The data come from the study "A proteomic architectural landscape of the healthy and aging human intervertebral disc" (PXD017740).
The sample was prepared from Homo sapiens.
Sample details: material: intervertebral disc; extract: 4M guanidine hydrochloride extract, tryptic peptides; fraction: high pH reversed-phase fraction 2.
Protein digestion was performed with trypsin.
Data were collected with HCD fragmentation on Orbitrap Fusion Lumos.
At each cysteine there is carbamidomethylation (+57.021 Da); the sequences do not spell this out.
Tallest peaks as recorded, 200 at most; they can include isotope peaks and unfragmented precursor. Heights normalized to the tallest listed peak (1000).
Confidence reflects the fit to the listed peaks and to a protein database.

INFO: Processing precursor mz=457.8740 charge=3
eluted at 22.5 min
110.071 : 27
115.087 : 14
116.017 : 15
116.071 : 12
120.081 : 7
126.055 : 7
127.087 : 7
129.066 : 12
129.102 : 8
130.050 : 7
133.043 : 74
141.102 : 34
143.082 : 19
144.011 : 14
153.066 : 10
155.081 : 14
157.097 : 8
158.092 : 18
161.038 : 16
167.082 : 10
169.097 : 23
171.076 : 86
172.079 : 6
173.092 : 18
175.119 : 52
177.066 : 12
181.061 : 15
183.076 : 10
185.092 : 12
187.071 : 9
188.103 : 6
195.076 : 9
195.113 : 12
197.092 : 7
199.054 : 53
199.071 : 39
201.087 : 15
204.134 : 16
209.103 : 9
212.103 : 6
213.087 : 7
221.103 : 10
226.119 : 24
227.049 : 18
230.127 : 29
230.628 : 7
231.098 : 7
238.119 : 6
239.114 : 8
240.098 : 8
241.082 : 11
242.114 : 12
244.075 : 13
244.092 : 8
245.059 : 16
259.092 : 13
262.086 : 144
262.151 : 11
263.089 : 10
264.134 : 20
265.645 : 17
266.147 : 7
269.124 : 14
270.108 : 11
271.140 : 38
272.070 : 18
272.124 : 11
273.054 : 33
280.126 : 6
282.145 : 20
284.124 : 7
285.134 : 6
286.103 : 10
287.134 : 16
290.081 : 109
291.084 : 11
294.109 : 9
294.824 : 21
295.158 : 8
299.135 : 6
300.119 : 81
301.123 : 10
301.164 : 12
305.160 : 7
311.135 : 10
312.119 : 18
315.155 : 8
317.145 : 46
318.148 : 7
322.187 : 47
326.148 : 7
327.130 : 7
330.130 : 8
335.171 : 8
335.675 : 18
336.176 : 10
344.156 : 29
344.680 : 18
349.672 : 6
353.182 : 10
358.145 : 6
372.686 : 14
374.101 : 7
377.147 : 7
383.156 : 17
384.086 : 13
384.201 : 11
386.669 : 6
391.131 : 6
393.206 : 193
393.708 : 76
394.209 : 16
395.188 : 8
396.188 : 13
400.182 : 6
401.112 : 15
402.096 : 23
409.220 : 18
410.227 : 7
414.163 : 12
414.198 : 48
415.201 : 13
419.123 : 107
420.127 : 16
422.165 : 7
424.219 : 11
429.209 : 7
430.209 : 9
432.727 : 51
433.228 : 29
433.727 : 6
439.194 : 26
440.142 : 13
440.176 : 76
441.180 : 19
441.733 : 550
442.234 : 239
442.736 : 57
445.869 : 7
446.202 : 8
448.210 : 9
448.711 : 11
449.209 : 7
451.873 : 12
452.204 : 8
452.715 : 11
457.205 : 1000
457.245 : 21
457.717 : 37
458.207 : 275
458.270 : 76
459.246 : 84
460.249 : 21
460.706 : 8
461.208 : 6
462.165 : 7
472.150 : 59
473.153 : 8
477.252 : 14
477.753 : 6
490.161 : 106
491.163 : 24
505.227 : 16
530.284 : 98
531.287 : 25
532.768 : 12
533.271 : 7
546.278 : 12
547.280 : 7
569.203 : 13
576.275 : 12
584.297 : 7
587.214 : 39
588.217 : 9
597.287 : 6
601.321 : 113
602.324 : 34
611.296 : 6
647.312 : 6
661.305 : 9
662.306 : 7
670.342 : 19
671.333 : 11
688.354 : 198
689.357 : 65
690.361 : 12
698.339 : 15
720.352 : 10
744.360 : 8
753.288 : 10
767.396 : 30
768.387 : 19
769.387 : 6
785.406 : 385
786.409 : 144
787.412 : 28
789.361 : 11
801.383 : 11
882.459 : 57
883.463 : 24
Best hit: CEEAPPSAAHFR
Confidence in the match: 99%
Runners-up: none close
Modified residues: only the fixed ones
Theoretical neutral mass: 1370.6037 Da
Share of listed intensity explained: 56%
Bond coverage: 10 of 11
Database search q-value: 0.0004
Protein match: Cartilage intermediate layer protein 1 (CILP, O75339)
Protein's organism: Homo sapiens
Termini: one end was not made by the enzyme
Order taken from the database: C1-E2
Peak identities: y8++ at 441.733; y7 at 785.406; y8++ isotope at 442.234; y6 at 688.354; y7++ at 393.206; a2 at 262.086; y7 isotope at 786.409; y5 at 601.321; b2 at 290.081; b3 at 419.123; b4 at 490.161; y4 at 530.284; y7++ isotope at 393.708; a1 at 133.043; y6 isotope at 689.357; b4-H2O at 472.150; y8 at 882.459; y8++ 2nd isotope at 442.736; y1 at 175.119; y8-H2O++ at 432.727; y2 at 322.187; b5 at 587.214; y5 isotope at 602.324; int. AP-CO at 141.102; y7-H2O at 767.396; y3++ at 230.127; y8-H2O++ isotope at 433.228; y7 2nd isotope at 787.412; Imm-H at 110.071; y4 isotope at 531.287; y8 isotope at 883.463; b4 isotope at 491.163; int. AP at 169.097; int. PPS-H2O at 264.134; int. PPS at 282.145; y6-H2O at 670.342; int. AA at 143.082; int. EA-CO at 173.092; y6++ at 344.680; b2-H2O at 272.070; y6-H2O++ at 335.675; y1-NH3 at 158.092; int. EEA-H2O at 312.119; y4++ at 265.645; b3 isotope at 420.127; y7++ 2nd isotope at 394.209; int. EA at 201.087; b3-H2O at 401.112; y9++ at 477.252; int. AA-CO at 115.087; int. EE at 259.092; b5-H2O at 569.203; y10-H2O++ at 532.768; int. PS at 185.092; int. PP at 195.113; y5++ at 301.164; precursor-H2O+++ at 451.873; y6 2nd isotope at 690.361; y6-NH3 at 671.333; b2 isotope at 291.084; y7-H2O++ at 384.201; int. EE-H2O at 241.082; int. PPSAA at 424.219; int. APPS at 353.182; int. PS-H2O at 167.082; y6-H2O++ isotope at 336.176; a2 isotope at 263.089; int. EA-H2O at 183.076; b7-H2O at 753.288; int. AH at 209.103; b5 isotope at 588.217; precursor-H2O+++ isotope at 452.204; int. EEA at 330.130; int. PS-CO at 157.097; b4-H2O isotope at 473.153; y3++ isotope at 230.628; y5-NH3 at 584.297; y10-H2O++ isotope at 533.271; int. EE-CO at 231.098; y4++ isotope at 266.147; y2-NH3 at 305.160; a4 at 462.165; Imm-F at 120.081; y11-H2O++ at 597.287; y9++ isotope at 477.753; y8-H2O++ 2nd isotope at 433.727; int. HF at 285.134; int. PSAAHF at 611.296; a3 at 391.131